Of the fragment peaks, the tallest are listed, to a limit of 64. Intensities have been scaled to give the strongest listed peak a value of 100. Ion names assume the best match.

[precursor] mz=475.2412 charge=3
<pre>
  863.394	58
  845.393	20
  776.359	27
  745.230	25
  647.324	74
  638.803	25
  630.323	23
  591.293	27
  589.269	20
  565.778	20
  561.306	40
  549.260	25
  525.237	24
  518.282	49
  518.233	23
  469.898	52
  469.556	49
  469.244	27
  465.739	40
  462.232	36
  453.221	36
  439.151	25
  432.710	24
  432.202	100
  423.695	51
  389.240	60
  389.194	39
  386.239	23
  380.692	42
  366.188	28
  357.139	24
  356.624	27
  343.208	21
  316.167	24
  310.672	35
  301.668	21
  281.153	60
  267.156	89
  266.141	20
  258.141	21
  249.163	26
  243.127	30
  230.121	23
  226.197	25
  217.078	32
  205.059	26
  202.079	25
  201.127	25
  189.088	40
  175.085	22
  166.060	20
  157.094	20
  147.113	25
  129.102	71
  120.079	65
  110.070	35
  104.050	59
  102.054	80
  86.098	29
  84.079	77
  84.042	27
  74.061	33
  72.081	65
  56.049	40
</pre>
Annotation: {"72.08": "immonium V", "74.06": "y1(2+)", "84.08": "immonium K-NH3", "86.10": "immonium L/I", "102.05": "immonium E", "120.08": "immonium F", "129.10": "y1-H2O", "147.11": "y1", "258.14": "y2-H2O", "281.15": "b5(2+)", "389.19": "b7(2+)", "389.24": "y3", "423.70": "y7-NH3(2+)", "432.20": "y7(2+)", "462.23": "b4", "469.56": "p-NH3(3+)", "518.23": "b9(2+)", "518.28": "y4", "561.31": "b5", "565.78": "b10-H2O(2+)", "630.32": "b6-H2O", "647.32": "y5", "776.36": "y6", "845.39": "y7-H2O", "863.39": "y7"}
Likeliest peptide: FKEGVSEEEIEK
Conf.: probable, 90%
Modified residues: none | Formula: C62H98N14O24 | Calculated mass: 1422.6878 Da | Precursor mass error: +9.8 ppm | Share of listed intensity explained: 50% | Bond coverage: 7 of 11 | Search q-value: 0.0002 | Observed mass: 1422.702 Da | Residues whose order the peaks leave open: F1-G4, I10-E11

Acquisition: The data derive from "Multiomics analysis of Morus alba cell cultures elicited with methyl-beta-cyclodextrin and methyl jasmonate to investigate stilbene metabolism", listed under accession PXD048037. The sample was sourced from Morus alba. Sample conditions: material: suspension culture cells; extract: total protein, phenol extraction, tryptic digest. Cleavage enzyme: trypsin. Acquired on 6550 iFunnel Q-TOF LC/MS with CID.